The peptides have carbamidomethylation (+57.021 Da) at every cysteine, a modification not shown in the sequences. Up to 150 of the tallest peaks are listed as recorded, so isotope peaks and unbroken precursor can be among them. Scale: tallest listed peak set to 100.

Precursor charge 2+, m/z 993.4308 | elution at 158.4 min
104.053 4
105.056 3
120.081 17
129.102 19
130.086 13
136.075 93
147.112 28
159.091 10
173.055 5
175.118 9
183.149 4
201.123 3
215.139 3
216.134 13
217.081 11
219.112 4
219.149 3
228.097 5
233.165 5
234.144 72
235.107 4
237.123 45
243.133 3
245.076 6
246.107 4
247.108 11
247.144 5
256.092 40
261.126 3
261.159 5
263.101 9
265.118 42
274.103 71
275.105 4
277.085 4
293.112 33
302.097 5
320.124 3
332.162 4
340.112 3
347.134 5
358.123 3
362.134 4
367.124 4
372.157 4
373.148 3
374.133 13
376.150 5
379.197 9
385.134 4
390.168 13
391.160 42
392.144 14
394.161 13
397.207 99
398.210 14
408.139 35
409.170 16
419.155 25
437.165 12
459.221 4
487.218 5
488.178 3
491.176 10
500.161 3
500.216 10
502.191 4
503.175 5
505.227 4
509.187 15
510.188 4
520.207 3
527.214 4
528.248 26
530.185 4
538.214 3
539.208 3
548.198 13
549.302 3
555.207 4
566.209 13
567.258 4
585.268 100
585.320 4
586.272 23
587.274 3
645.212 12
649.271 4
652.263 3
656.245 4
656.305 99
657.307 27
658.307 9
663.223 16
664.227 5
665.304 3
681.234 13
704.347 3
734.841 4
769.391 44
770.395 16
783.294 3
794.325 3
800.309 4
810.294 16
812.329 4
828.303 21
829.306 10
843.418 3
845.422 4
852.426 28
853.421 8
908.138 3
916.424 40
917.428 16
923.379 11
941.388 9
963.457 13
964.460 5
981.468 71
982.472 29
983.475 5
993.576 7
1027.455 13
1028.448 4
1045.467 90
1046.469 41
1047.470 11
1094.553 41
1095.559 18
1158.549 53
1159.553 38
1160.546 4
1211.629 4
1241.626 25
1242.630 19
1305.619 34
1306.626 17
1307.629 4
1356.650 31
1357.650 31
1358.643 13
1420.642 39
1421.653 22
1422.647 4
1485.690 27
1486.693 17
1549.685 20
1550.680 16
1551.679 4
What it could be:
1. GDTYEDFIEMISGMYSK - 99%
Intensity explained: 65%
Backbone bonds with an ion: 13 of 16
Observed mass: 1984.847 Da
Stretches of unproven order: G1-D2, M10-S12
Fragment annotation:
imm(M)	104.053
imm(F)	120.081
y1-H2O	129.102
y1-NH3	130.086
imm(Y)	136.075
y1	147.112
b2	173.055
internal-IS	201.123
internal-IE-CO	215.139
y2-H2O	216.134
internal-DT	217.081
internal-FI-CO	233.165
y2	234.144
internal-DF-CO	235.107
internal-TY-CO	237.123
internal-IE	243.133
internal-ED	245.076
a3	246.107
internal-TY-H2O	247.108
b3-H2O	256.092
internal-FI	261.159
internal-DF	263.101
internal-TY	265.118
b3	274.103
b3+i	275.105
internal-YE	293.112
internal-MIS	332.162
internal-EDF-H2O	374.133
internal-TYE-H2O	376.150
y3-H2O	379.197
internal-EDF	392.144
internal-TYE	394.161
y3	397.207
y3+i	398.210
internal-YED	408.139
a4	409.170
b4-H2O	419.155
b4	437.165
internal-EDFI	505.227
internal-DTYE	509.187
internal-DTYE+i	510.188
y4	528.248
a5	538.214
b5-H2O	548.198
internal-YEDF	555.207
b5	566.209
y5-H2O	567.258
y5	585.268
y5+i	586.272
y5+2i	587.274
b6-H2O	663.223
b6-H2O+i	664.227
b6	681.234
a7	800.309
b7-H2O	810.294
b7	828.303
b7+i	829.306
y8	916.424
y8+i	917.428
b8-H2O	923.379
b8	941.388
y9-H2O	1027.455
y9	1045.467
y9+i	1046.469
y9+2i	1047.470
y10	1158.549
y10+i	1159.553
y11	1305.619
y11+i	1306.626
y11+2i	1307.629
y12	1420.642
y12+i	1421.653
y12+2i	1422.647
y13	1549.685
y13+i	1550.680
y13+2i	1551.679

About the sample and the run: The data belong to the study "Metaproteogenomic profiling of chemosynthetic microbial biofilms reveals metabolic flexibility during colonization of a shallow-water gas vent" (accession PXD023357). Sample details: organism: microbial mat metagenome (Epsilon- and Gammaproteobacteria); material: filamentous microbial biofilm; setting: shallow-water marine gas vent, about 3 m depth; extract: total protein, Laemmli buffer and urea, in-gel trypsin digest; method: label-free nanoLC-MS/MS, C18, Q Exactive HF, data-dependent acquisition. The digest was prepared with trypsin.